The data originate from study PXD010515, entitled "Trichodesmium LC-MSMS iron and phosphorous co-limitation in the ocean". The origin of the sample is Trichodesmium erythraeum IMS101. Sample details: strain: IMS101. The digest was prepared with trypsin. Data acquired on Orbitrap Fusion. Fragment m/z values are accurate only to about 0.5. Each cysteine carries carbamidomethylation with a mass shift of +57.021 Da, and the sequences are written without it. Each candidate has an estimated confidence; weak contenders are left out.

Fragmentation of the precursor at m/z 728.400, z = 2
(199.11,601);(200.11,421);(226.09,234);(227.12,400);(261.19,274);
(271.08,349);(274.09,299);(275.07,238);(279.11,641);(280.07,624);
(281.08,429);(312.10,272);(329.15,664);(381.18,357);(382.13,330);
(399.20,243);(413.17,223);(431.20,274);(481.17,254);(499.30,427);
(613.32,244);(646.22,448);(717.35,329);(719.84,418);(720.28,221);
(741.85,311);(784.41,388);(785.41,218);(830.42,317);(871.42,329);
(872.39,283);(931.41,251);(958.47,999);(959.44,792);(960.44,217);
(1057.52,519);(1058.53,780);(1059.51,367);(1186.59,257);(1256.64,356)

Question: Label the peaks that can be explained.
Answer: y3 = 329.15, y5 = 499.30, y8 = 784.41, y9 = 871.42, y10 = 958.47, y11 = 1057.52, y13 = 1256.64, b3 = 271.08, b4 = 399.20, y3-NH3 = 312.10, b4-H2O = 381.18, b5-NH3 = 481.17, p-NH3++ = 720.28, y8 isotope = 785.41

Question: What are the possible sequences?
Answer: QAAQVSSTALGLPGR, probability 99%

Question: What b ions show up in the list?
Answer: b3 and b4.

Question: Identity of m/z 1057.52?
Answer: You are looking at y11 at m/z 1057.52, which corresponds to the last 11 residues (VSSTALGLPGR), charge 1+.